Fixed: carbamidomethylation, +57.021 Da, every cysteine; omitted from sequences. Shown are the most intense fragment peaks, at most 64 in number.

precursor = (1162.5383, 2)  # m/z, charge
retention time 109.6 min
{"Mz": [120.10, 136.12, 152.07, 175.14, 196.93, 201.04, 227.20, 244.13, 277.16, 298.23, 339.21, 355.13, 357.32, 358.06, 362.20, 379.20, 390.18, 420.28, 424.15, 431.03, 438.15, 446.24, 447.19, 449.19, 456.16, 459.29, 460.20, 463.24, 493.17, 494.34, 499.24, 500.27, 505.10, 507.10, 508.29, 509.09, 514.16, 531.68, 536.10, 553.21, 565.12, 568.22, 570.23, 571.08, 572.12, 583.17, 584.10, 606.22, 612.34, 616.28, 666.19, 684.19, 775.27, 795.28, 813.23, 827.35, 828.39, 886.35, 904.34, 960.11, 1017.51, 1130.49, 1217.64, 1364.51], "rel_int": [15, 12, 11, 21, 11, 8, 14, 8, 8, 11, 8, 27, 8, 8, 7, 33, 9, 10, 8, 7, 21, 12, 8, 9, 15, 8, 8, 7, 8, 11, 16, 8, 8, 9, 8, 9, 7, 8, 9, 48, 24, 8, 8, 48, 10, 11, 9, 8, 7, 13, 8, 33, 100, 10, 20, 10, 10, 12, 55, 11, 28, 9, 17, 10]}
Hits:
1. (pyro)-QDQTDIEM(ox)FSLLEPIADGFR (prob. 0.99)
Mass error: -2.5 ppm
Matched intensity: 63%
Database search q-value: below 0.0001
Matched peaks: 120.10 = imm F | 175.14 = y1 | 227.20 = b2 | 355.13 = b3 | 362.20 = y3-NH3 | 379.20 = y3 | 438.15 = b4-H2O | 456.16 = b4 | 494.34 = y4 | 553.21 = b5-H2O | 565.12 = y5 | 571.08 = b5 | 572.12 = b5 M+1 | 666.19 = b6-H2O | 684.19 = b6 | 775.27 = y7 | 795.28 = b7-H2O | 813.23 = b7 | 886.35 = y8-H2O | 904.34 = y8 | 960.11 = b8 | 1017.51 = y9 | 1130.49 = y10 | 1217.64 = y11 | 1364.51 = y12

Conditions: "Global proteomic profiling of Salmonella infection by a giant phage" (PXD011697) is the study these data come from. The sample derives from Salmonella phage SPN3US. Sample conditions: material: cells; medium: M9CA medium with glucose. Peptides were generated by digestion with trypsin. The data come from Orbitrap Fusion Lumos. Fragment m/z values are accurate only to about 0.5.